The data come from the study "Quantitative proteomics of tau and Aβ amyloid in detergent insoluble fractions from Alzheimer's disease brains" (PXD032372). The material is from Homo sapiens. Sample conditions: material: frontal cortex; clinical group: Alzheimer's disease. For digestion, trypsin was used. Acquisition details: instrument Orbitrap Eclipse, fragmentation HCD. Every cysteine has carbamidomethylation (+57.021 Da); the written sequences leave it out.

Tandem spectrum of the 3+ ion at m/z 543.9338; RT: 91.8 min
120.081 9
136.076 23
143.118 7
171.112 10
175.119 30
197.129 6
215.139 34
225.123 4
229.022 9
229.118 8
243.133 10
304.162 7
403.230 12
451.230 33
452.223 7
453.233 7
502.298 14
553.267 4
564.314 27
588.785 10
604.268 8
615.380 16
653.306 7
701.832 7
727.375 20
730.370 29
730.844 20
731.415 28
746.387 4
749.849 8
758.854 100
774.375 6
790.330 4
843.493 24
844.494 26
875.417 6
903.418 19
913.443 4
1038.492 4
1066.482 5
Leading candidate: unassigned
Measured neutral mass: 1628.780 Da